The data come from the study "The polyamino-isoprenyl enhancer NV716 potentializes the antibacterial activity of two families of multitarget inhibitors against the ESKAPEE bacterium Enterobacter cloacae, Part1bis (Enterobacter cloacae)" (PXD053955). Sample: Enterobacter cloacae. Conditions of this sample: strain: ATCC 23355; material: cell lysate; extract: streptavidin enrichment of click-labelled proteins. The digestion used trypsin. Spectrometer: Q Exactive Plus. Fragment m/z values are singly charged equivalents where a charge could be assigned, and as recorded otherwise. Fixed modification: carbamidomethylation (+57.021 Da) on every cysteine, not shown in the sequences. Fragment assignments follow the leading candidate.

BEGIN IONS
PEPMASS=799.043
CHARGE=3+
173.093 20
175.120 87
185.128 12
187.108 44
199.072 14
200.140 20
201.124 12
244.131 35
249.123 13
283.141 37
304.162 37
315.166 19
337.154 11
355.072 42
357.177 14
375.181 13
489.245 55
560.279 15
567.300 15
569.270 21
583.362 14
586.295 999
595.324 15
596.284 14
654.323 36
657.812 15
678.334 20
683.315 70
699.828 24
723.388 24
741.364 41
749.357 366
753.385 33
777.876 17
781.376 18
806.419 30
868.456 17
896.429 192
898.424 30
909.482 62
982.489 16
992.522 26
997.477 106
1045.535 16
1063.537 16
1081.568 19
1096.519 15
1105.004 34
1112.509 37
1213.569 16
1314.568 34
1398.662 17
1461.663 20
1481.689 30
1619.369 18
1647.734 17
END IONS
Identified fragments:
173.093	int(AT)
175.120	y1
187.108	b2
201.124	int(VT)
244.131	b3
249.123	int(TF)
283.141	int(PGQ)
304.162	y2
315.166	b4
375.181	y6++
489.245	y4
569.270	y5-NH3
586.295	y5
654.323	b7
699.828	b15++
749.357	y6
753.385	b8
896.429	y7
909.482	b10
992.522	b11-H2O
997.477	y8
1081.568	b12
1096.519	y21-NH3++
1105.004	y21++
1112.509	y9
1314.568	y11
1398.662	b15
1481.689	b16-H2O
Match: SVGATTHVGVTASS(+27.99)DTFYPGQER
Estimated confidence: 0.45
Other possibilities: SVGATTHVGVTAS(+27.99)SDTFYPGQER 0.45
Protein's organism: Enterobacter cloacae
Precursor neutral mass: 2394.107 Da